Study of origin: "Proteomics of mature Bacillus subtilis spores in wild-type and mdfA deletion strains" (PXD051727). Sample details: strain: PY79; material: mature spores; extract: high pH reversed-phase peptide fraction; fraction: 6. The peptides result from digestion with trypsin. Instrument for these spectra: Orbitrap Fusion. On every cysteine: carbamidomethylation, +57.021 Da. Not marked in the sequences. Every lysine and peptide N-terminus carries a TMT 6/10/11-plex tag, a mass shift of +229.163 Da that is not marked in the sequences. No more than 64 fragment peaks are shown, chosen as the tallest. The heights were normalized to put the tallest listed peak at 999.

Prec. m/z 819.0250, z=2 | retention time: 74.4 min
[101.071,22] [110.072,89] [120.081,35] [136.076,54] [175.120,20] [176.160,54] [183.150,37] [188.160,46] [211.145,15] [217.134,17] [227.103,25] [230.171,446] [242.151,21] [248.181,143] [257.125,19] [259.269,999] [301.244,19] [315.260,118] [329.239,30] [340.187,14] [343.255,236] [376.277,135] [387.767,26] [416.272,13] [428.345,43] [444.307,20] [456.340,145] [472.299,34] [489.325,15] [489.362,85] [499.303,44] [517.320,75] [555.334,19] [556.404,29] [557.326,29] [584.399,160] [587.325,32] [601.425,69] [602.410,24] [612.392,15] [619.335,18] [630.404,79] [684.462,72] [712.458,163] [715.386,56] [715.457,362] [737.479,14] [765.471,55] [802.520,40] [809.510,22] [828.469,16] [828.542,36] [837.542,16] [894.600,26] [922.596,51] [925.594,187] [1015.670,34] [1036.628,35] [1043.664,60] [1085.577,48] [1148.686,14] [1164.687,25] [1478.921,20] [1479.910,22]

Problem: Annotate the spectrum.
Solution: y1 = 376.277, y2 = 489.362, y4 = 715.457, y5 = 828.542, y6 = 925.594, b1 = 343.255, b2 = 456.340, b3 = 584.399, b4 = 712.458, b5 = 809.510, b6 = 922.596, b8 = 1148.686, y7-NH3 = 1036.628, y8-NH3 = 1164.687, a1 = 315.260, a2 = 428.345, a3 = 556.404, a4 = 684.462, a6 = 894.600, int(LPE) = 340.187, imm(Q) = 101.071, tag ion = 230.171

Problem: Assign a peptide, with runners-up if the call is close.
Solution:
- LIQQPLPELK [very high, 99%]